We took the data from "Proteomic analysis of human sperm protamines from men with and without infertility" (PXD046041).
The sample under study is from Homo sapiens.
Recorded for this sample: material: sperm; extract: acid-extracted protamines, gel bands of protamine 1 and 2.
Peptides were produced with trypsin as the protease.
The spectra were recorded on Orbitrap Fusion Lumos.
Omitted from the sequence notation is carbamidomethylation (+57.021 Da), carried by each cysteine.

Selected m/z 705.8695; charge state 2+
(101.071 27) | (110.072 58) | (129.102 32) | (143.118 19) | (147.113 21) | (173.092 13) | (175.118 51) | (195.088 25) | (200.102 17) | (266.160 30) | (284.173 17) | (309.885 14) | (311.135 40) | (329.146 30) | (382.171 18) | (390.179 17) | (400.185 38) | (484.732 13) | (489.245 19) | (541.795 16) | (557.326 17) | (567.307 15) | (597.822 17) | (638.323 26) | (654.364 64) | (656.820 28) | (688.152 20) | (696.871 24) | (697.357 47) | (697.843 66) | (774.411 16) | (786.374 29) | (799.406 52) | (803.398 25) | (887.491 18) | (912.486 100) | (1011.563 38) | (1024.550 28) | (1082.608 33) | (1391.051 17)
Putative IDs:
* EAQAVLTHEKER (0.90)
Formula: C59H99N19O21
Calculated mass: 1409.7263 Da
Error: -1.3 ppm
Backbone bonds with an ion: 5 of 11
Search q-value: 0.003
Measured neutral mass: 1409.724 Da
Order taken from the database: E1-Q3, T7-E11
Labelled peaks:
m/z 101.071: imm(Q)
m/z 110.072: imm(H)
m/z 173.092: a2
m/z 175.118: y1
m/z 200.102: internal AQ
m/z 311.135: b3-H2O
m/z 329.146: b3
m/z 382.171: b4-H2O
m/z 400.185: b4
m/z 541.795: y9++
m/z 696.871: parent-H2O++
m/z 697.357: parent-NH3++
m/z 799.406: y6
m/z 912.486: y7
m/z 1011.563: y8
m/z 1082.608: y9